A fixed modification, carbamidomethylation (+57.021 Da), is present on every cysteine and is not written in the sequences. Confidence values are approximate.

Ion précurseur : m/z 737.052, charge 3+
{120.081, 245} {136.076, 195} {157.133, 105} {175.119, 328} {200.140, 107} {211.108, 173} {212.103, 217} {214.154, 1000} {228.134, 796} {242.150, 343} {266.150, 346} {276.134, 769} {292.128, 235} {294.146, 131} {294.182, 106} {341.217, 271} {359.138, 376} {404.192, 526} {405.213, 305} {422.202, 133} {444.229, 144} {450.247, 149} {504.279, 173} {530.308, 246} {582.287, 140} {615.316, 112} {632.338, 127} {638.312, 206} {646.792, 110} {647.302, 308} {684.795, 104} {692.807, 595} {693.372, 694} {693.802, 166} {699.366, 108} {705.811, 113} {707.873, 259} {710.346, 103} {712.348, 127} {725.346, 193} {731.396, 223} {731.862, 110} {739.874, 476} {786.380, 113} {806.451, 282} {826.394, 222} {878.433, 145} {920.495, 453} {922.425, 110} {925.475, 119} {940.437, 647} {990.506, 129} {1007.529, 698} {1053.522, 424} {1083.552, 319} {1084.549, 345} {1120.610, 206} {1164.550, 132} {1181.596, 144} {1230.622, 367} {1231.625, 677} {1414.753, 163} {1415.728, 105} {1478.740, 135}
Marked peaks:
* 175.12 = y1 +R
* 530.31 = y4 +NQL
* 693.37 = y5 +Y
* 806.45 = y6 +L
* 920.50 = y7 +N
* 1007.53 = y8 +S
* 1120.61 = y9 +I
* 1478.74 = y13
* 739.87 = y13++
* 228.13 = b2 +VQ
* 341.22 = b3 +L
* 504.28 = b4 +Y
* 632.34 = b5 +Q
* 990.51 = y8-NH3
* 707.87 = y13-CH4SO++
* 211.11 = b2-NH3
* 615.32 = b5-NH3
* 925.48 = b9-NH3
* 200.14 = a2
* 212.10 = int(PGG)
* 359.14 = int(PGGM[+15.9949])
* 405.21 = int(QLY)
* 136.08 = Imm-Y
Putative peptide: VQLYQVPGGM[+15.9949]ISNLYNQLR
Reliability: high, 95%
Modified residues: oxidation on M10; Molecular formula: C98H157N27O29S; Calculated mass: 2208.1361 Da; Explained intensity: 39%; Bond coverage: 12 of 18; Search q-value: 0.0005; Source protein: Oxaloacetate decarboxylase alpha subunit (lpg0466, Q5ZYA6); Protein's organism: Legionella pneumophila; Residues the ladder does not order: V1-Q2, P7-M10, N16-L18

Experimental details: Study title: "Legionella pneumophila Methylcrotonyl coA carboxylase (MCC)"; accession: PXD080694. The study covers Legionella pneumophila subsp. pneumophila and Legionella pneumophila subsp. pneumophila str. Philadelphia 1. Sample conditions: strain: Philadelphia 1 (ATCC 33152); extract: StrepXT affinity purification, SDS-PAGE gel band. Protease: trypsin. Mass spectrometer: Orbitrap Exploris 240.